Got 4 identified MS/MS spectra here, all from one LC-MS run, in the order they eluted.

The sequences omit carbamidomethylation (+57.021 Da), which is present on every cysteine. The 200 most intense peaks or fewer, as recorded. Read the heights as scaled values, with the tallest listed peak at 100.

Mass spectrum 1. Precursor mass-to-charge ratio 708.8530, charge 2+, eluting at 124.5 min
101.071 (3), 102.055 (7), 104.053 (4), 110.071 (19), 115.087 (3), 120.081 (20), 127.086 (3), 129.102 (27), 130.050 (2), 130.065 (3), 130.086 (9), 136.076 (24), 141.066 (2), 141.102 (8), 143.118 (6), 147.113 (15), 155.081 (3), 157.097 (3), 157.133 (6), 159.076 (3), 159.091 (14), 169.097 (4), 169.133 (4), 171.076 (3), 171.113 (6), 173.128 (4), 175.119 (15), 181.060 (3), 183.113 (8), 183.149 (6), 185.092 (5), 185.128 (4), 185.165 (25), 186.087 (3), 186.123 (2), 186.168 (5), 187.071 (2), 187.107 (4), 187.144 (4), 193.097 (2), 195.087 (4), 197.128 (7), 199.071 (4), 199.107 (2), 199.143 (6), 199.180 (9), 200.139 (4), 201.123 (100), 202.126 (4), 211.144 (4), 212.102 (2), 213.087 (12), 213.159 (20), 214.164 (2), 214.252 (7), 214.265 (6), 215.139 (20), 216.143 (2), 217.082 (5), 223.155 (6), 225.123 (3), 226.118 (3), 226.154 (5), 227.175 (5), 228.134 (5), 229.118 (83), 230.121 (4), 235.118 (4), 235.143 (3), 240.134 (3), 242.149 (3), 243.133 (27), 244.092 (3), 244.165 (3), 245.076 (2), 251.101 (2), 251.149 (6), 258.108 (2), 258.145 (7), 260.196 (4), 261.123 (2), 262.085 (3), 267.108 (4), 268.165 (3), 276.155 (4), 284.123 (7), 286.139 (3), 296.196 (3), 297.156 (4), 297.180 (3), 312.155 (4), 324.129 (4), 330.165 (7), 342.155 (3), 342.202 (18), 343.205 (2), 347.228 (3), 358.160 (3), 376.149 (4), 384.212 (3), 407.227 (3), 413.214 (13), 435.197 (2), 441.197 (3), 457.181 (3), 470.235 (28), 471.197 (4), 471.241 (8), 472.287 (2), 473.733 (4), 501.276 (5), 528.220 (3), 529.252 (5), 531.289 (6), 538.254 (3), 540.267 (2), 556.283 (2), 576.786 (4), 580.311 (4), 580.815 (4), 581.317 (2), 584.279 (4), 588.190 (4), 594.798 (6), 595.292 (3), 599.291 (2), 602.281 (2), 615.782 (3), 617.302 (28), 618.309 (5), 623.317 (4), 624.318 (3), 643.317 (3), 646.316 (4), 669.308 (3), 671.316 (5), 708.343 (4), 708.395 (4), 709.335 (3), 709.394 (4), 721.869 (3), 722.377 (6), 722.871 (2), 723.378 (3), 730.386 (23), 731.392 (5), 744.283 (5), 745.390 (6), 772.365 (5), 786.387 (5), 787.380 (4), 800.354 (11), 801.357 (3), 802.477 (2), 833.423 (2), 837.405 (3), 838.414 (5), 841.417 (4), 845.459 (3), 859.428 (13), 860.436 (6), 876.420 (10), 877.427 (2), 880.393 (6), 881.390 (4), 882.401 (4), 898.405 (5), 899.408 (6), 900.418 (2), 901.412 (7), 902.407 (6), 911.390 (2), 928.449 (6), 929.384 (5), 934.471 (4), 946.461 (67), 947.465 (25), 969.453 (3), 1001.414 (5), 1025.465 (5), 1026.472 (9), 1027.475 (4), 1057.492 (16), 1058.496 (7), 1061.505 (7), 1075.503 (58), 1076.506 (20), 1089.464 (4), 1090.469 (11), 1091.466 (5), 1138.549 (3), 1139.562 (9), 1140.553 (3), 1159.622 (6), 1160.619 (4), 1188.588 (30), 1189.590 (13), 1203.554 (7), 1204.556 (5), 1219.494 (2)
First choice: DLIESELFGHEK
Reliability: confident, 98%
Annotation: 102.055 imm E; 110.071 imm H; 120.081 imm F; 129.102 y1-H2O; 130.086 y1-NH3; 147.113 y1; 195.087 GH internal; 199.071 ES-H2O internal; 199.180 LI-CO internal; 201.123 a2; 202.126 a2 13C; 215.139 IE-CO internal; 216.143 IE-CO internal 13C; 217.082 ES internal; 225.123 IE-H2O internal; 227.175 LI internal; 229.118 b2; 230.121 b2 13C; 243.133 IE internal; 258.145 y2-H2O; 267.108 HE internal; 276.155 y2; 312.155 IES-H2O internal; 324.129 GHE internal; 330.165 IES internal; 342.155 FGH internal; 342.202 b3; 343.205 b3 13C; 413.214 y3; 470.235 y4; 471.197 FGHE internal; 471.241 y4 13C; 473.733 y8++; 529.252 y9-H2O++; 538.254 y9++; 540.267 b5-H2O; 594.798 y10++; 599.291 y5-H2O; 617.302 y5; 618.309 y5 13C; 669.308 b6-H2O; 730.386 y6; 731.392 y6 13C; 841.417 y7-H2O; 859.428 y7; 860.436 y7 13C; 928.449 y8-H2O; 946.461 y8; 947.465 y8 13C; 1057.492 y9-H2O; 1058.496 y9-H2O 13C; 1075.503 y9; 1076.506 y9 13C; 1188.588 y10; 1189.590 y10 13C

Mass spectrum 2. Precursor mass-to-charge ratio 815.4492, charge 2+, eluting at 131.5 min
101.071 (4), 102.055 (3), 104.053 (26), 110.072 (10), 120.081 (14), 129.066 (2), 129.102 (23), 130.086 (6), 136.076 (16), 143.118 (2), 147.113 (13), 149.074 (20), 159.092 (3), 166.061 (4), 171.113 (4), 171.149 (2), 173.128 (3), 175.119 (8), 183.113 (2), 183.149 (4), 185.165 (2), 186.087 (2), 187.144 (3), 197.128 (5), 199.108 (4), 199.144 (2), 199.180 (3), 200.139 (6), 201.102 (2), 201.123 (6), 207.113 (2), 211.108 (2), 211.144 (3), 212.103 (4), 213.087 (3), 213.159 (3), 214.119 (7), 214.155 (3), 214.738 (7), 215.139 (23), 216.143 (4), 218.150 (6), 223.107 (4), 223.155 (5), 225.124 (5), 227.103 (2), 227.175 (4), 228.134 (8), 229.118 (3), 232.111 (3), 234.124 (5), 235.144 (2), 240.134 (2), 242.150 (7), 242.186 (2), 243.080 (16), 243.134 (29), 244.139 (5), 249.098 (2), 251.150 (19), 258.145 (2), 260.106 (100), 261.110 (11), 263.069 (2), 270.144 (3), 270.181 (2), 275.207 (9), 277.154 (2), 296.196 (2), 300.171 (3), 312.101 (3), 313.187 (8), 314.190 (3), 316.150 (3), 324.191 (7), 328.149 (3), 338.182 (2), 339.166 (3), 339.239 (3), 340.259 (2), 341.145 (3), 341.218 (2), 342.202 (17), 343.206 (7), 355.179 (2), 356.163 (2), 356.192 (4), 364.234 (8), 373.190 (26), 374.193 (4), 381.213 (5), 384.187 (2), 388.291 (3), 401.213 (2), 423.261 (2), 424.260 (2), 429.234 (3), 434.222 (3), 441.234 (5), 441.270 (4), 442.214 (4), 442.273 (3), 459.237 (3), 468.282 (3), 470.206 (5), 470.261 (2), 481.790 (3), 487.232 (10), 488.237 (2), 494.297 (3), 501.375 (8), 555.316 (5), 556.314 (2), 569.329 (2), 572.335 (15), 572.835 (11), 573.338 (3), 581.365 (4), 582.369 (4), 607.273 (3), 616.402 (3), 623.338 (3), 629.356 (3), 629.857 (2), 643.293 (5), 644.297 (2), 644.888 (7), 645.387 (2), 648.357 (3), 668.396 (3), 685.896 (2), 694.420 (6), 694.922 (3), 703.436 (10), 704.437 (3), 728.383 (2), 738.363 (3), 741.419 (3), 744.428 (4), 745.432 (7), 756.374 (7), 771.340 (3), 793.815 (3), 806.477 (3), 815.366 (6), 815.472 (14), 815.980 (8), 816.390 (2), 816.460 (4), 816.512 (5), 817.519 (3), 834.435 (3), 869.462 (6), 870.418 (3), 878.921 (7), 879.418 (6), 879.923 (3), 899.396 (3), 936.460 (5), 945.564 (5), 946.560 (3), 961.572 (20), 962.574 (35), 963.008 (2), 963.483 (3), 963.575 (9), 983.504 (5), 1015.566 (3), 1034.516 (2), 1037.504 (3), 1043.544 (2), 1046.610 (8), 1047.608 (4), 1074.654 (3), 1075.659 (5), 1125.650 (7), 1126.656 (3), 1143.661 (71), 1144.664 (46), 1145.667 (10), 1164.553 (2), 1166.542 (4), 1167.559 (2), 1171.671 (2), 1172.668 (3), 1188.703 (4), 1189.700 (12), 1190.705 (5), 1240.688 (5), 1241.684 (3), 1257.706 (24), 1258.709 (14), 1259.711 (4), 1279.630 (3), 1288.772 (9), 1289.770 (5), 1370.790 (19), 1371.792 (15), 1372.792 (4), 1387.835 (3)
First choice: MQLNPTEISDLIKK
Reliability: confident, 99%
Annotation: 101.071 imm Q; 102.055 imm E; 104.053 imm M; 129.102 y1-H2O; 130.086 y1-NH3; 147.113 y1; 171.113 PT-CO internal; 173.128 IS-CO internal; 183.113 IS-H2O internal; 199.108 PT internal; 199.180 LI-CO internal; 200.139 LN-CO internal; 201.123 IS internal; 212.103 NP internal; 214.155 QL-CO internal; 215.139 EI-CO internal; 216.143 EI-CO internal 13C; 225.124 EI-H2O internal; 227.175 LI internal; 228.134 LN internal; 229.118 DL internal; 232.111 a2; 242.150 QL internal; 242.186 IK internal; 243.080 b2-NH3; 243.134 EI internal; 244.139 EI internal 13C; 260.106 b2; 261.110 b2 13C; 275.207 y2; 316.150 ISD internal; 328.149 PTE internal; 342.202 DLI internal; 343.206 DLI internal 13C; 355.179 b3-H2O; 356.163 b3-NH3; 356.192 QLN internal; 373.190 b3; 374.193 b3 13C; 388.291 y3; 429.234 ISDL internal; 441.234 PTEI internal; 459.237 a4; 470.206 b4-NH3; 487.232 b4; 488.237 b4 13C; 501.375 y4; 572.335 y10++; 572.835 y10++ 13C; 573.338 y10++ 13C2; 616.402 y5; 629.356 y11++; 629.857 y11++ 13C; 643.293 PTEISD internal; 644.297 PTEISD internal 13C; 685.896 y12++; 703.436 y6; 704.437 y6 13C; 741.419 y13-NH3++; 945.564 y8; 946.560 y8 13C; 1046.610 y9; 1047.608 y9 13C; 1125.650 y10-H2O; 1126.656 y10-H2O 13C; 1143.661 y10; 1144.664 y10 13C; 1145.667 y10 13C2; 1240.688 y11-NH3; 1241.684 y11-NH3 13C; 1257.706 y11; 1258.709 y11 13C; 1259.711 y11 13C2; 1370.790 y12; 1371.792 y12 13C; 1372.792 y12 13C2

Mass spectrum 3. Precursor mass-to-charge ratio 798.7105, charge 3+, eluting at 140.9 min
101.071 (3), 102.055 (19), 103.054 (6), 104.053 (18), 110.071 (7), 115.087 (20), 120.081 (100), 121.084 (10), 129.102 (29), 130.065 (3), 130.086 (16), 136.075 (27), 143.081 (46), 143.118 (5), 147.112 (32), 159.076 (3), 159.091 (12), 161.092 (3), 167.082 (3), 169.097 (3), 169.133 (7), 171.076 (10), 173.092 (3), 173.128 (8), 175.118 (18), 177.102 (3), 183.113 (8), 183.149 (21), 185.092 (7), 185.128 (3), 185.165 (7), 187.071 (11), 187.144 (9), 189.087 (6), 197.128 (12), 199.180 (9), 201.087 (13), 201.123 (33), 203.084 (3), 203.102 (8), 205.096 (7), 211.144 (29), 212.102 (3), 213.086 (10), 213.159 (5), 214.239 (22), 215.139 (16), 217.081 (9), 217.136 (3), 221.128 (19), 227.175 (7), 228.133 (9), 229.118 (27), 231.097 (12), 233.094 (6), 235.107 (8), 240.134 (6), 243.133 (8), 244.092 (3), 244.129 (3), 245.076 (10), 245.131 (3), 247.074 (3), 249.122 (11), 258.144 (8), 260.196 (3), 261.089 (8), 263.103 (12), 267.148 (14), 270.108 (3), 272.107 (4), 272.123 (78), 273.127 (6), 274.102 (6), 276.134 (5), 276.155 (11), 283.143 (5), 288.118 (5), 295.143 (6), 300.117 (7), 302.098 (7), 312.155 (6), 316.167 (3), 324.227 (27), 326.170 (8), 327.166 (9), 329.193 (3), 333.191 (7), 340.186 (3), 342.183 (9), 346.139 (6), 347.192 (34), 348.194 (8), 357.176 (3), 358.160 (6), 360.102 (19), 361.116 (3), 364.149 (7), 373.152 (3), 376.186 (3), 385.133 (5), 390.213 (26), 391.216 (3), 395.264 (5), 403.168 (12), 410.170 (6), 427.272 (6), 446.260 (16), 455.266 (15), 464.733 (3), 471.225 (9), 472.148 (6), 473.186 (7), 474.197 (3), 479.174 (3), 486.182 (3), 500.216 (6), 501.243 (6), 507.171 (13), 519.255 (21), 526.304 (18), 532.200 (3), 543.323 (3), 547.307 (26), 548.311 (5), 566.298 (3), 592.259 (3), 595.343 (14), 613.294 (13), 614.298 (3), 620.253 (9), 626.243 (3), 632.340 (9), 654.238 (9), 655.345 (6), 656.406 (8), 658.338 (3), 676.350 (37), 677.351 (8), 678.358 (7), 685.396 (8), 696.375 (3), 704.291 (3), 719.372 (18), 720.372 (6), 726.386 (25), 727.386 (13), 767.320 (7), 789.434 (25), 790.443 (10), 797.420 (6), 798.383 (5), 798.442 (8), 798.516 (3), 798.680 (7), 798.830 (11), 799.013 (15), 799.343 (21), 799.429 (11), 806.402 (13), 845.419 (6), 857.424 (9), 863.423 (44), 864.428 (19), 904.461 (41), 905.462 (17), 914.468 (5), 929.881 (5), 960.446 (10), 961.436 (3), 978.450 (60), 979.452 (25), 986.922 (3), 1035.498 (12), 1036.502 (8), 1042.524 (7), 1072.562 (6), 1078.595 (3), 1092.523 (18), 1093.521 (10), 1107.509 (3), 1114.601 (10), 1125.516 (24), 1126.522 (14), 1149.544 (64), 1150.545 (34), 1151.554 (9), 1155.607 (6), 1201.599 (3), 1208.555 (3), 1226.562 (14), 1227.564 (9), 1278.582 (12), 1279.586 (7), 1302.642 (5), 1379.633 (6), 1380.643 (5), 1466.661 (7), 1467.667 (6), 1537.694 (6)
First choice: AAEMPIIMASTEGGMDIETVAEK
Reliability: confident, 99%
Annotation: 102.055 imm E; 104.053 imm M; 115.087 a2; 129.102 y1-H2O; 130.086 y1-NH3; 143.081 b2; 147.112 y1; 244.092 EGG internal; 244.129 a3; 258.144 y2-H2O; 270.108 TEG-H2O internal; 272.123 b3; 273.127 b3 13C; 276.155 y2; 288.118 TEG internal; 316.167 IMA internal; 324.227 PII internal; 342.183 MPI internal; 347.192 y3; 348.194 y3 13C; 358.160 DIE internal; 361.116 GGMD internal; 403.168 b4; 446.260 y4; 455.266 MPII internal; 471.225 EMPI internal; 500.216 b5; 526.304 PIIMA internal; 547.307 y5; 548.311 y5 13C; 613.294 b6; 614.298 b6 13C; 658.338 y6-H2O; 676.350 y6; 677.351 y6 13C; 726.386 b7; 727.386 b7 13C; 789.434 y7; 790.443 y7 13C; 857.424 b8; 904.461 y8; 905.462 y8 13C; 1035.498 y9; 1036.502 y9 13C; 1092.523 y10; 1093.521 y10 13C; 1149.544 y11; 1150.545 y11 13C; 1151.554 y11 13C2; 1278.582 y12; 1279.586 y12 13C; 1379.633 y13; 1380.643 y13 13C; 1466.661 y14; 1467.667 y14 13C; 1537.694 y15

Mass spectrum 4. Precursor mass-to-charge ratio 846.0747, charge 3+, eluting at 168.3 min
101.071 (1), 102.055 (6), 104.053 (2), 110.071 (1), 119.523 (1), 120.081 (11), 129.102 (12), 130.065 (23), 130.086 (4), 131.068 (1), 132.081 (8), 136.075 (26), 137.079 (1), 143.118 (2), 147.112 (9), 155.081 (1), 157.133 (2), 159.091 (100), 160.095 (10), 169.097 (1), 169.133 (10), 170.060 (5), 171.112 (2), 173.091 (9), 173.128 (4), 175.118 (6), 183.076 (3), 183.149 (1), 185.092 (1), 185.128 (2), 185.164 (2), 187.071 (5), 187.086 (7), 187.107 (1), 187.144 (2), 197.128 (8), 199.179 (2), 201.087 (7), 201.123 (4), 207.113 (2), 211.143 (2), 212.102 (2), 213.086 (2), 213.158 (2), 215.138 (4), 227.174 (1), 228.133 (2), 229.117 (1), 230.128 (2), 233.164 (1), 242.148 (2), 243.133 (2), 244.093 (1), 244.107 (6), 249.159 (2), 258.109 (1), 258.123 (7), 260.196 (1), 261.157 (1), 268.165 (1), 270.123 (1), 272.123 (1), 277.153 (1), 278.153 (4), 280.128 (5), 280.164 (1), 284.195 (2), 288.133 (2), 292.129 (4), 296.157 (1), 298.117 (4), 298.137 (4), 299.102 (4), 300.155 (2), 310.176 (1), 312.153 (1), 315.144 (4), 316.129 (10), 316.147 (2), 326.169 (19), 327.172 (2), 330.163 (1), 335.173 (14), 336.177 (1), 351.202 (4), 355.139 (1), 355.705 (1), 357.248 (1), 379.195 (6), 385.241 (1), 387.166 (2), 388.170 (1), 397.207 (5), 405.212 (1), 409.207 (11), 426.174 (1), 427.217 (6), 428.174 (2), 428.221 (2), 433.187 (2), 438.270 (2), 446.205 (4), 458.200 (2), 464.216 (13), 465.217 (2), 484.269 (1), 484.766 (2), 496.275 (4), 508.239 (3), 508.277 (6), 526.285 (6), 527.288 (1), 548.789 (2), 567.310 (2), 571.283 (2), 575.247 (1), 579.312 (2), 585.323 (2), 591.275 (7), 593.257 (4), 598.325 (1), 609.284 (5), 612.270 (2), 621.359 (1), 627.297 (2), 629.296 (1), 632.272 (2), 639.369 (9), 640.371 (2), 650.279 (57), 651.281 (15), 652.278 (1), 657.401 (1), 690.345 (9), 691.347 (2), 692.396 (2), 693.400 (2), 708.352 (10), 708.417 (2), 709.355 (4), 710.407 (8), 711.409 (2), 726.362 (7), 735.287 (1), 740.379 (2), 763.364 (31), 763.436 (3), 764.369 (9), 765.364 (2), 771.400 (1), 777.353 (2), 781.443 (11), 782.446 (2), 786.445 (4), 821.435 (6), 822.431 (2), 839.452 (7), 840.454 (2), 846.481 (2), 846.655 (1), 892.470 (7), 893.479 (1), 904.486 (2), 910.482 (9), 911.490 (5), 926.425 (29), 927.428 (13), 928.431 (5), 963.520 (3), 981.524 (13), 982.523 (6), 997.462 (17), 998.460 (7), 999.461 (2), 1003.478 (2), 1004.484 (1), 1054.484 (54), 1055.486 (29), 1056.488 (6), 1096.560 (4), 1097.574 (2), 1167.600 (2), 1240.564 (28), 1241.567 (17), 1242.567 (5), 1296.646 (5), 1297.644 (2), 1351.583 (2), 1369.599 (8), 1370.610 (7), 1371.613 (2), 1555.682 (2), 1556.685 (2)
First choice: EAPVETVLAAWEWGAYLGEEGMK
Reliability: confident, 99%
Annotation: 102.055 a1; 104.053 imm M; 129.102 y1-H2O; 130.086 y1-NH3; 136.075 imm Y; 137.079 imm Y 13C; 143.118 LG-CO internal; 147.112 y1; 157.133 LA-CO internal; 159.091 imm W; 160.095 imm W 13C; 169.097 AP internal; 169.133 PV-CO internal; 171.112 LG internal; 173.091 a2; 173.128 TV-CO internal; 183.076 b2-H2O; 185.128 LA internal; 185.164 VL-CO internal; 187.071 GE internal; 197.128 PV internal; 201.087 b2; 201.123 TV internal; 213.158 VL internal; 229.117 VE internal; 230.128 AW-CO internal; 244.107 WG internal; 249.159 YL-CO internal; 258.123 AW internal; 268.165 APV internal; 277.153 YL internal; 278.153 y2; 280.128 b3-H2O; 284.195 VLA internal; 288.133 WE-CO internal; 292.129 GAY internal; 298.117 WE-H2O internal; 298.137 b3; 300.155 LGE internal; 312.153 VET-H2O internal; 315.144 WGA internal; 316.129 WE internal; 316.147 WGA internal 13C; 326.169 PVE internal; 327.172 PVE internal 13C; 330.163 VET internal; 335.173 y3; 336.177 y3 13C; 379.195 b4-H2O; 385.241 TVLA internal; 387.166 AWE internal; 397.207 b4; 405.212 GAYL internal; 427.217 PVET internal; 428.221 PVET internal 13C; 446.205 y4-H2O; 458.200 AAWE internal; 464.216 y4; 465.217 y4 13C; 508.239 b5-H2O; 526.285 PVETV internal; 527.288 PVETV internal 13C; 575.247 y5-H2O; 593.257 y5; 609.284 b6-H2O; 612.270 y11-NH3++; 627.297 b6; 632.272 y6-H2O; 639.369 PVETVL internal; 640.371 PVETVL internal 13C; 650.279 y6; 651.281 y6 13C; 652.278 y6 13C2; 708.352 b7-H2O; 709.355 b7-H2O 13C; 726.362 b7; 763.364 y7; 764.369 y7 13C; 821.435 b8-H2O; 839.452 b8; 840.454 b8 13C; 892.470 b9-H2O; 893.479 b9-H2O 13C; 910.482 b9; 911.490 b9 13C; 926.425 y8; 927.428 y8 13C; 928.431 y8 13C2; 981.524 b10; 982.523 b10 13C; 997.462 y9; 998.460 y9 13C; 999.461 y9 13C2; 1054.484 y10; 1055.486 y10 13C; 1056.488 y10 13C2; 1167.600 b11; 1240.564 y11; 1241.567 y11 13C; 1242.567 y11 13C2; 1296.646 b12; 1297.644 b12 13C; 1351.583 y12-H2O; 1369.599 y12; 1370.610 y12 13C; 1371.613 y12 13C2; 1555.682 y13; 1556.685 y13 13C

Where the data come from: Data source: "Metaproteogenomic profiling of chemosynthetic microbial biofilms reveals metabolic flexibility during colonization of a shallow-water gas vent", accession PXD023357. Metaproteogenomic study of filamentous chemosynthetic microbial biofilms at a shallow-water CO2/H2S gas vent, comparing a young biofilm (grown 4 days on glass slides) with an established filament community on rocks. One sample of each stage was analysed by label-free metaproteomics, with metagenomes used for protein identification. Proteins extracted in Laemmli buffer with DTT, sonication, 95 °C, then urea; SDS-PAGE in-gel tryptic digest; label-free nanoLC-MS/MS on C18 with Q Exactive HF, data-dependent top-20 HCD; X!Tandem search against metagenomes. The sample: organism: microbial mat metagenome (Epsilon- and Gammaproteobacteria); material: filamentous microbial biofilm; setting: shallow-water marine gas vent, about 3 m depth; extract: total protein, Laemmli buffer and urea, in-gel trypsin digest; method: label-free nanoLC-MS/MS, C18, Q Exactive HF, data-dependent acquisition. The protein sample was treated with trypsin for digestion.